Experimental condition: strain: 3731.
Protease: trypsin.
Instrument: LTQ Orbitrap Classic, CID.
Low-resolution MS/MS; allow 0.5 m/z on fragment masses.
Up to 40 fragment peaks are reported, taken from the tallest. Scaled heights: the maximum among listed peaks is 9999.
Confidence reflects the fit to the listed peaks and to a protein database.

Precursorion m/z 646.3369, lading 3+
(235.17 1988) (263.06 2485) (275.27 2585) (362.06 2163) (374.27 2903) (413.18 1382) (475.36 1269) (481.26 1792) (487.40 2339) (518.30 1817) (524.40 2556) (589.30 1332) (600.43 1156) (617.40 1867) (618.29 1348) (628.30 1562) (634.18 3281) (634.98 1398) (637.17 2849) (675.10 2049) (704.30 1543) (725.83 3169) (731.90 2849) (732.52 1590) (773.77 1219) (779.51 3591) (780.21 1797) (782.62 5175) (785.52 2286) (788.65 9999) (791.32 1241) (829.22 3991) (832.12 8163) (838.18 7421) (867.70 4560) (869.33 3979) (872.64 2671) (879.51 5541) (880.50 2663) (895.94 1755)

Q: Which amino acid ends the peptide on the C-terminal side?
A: That is lysine (K).

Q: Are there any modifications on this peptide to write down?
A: No, none.

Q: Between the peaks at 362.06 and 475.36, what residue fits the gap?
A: The peaks are 113.30 apart, matching leucine or isoleucine (L/I) with residue mass 113.08.

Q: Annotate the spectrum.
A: y3 at 275.27 | y4 at 374.27 | y5 at 487.40 | y6 at 600.43 | y8 at 785.52 | y9 at 872.64 | y10++ at 518.30 | y12++ at 617.40 | y13++ at 675.10 | y14++ at 731.90 | y15++ at 788.65 | y16++ at 838.18 | b2 at 263.06 | b3 at 362.06 | b4 at 475.36 | b5 at 589.30 | b6 at 704.30 | b13++ at 725.83 | b14++ at 782.62 | b15++ at 832.12 | b16++ at 867.70 | b17++ at 895.94 | b9-H2O++ at 524.40 | a2 at 235.17

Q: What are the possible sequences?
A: DFVLNDPTYSGQILVAGK
Confidence: 99%